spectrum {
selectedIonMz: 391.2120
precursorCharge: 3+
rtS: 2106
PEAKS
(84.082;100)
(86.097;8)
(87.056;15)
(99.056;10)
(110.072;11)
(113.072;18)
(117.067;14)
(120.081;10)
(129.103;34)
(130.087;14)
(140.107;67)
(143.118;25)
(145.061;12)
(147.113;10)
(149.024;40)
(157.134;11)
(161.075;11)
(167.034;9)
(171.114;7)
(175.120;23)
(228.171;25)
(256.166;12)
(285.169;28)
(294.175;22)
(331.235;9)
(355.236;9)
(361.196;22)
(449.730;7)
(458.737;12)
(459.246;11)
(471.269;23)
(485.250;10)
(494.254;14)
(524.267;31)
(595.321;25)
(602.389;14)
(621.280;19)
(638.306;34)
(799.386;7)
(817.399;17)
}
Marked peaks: 147.113 (y1 +K); 294.175 (y4++ +FRH); 817.399 (y6 +DD); 458.737 (y7++ +V); 494.254 (y8++ +A); 256.166 (b2 +K[Propionyl]A); 355.236 (b3 +V); 129.103 (y1-H2O); 130.087 (y1-NH3); 799.386 (y6-H2O); 449.730 (y7-H2O++); 485.250 (y8-H2O++); 157.134 (a1); 228.171 (a2); 84.082 (K-NH3 immonium); 110.072 (H immonium); 120.081 (F immonium)
Peptide call: K[Propionyl]AVDDFRHK, probability 90%
Mods: propionylation on K1
Elemental formula: C52H82N16O15
Matched intensity: 41%
Protein: V-type proton ATPase subunit C 1 (ATP6V1C1, P21283)
Species: Homo sapiens
Residues whose order the peaks leave open: F6-H8

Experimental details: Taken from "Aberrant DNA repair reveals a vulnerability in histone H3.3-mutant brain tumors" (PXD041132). Sample source (organism): Homo sapiens. Recorded for this sample: strain: U2OS; material: cells (histone gel bands from total extract). The proteins had been digested by trypsin. How were the spectra acquired? On Q Exactive HF, using HCD.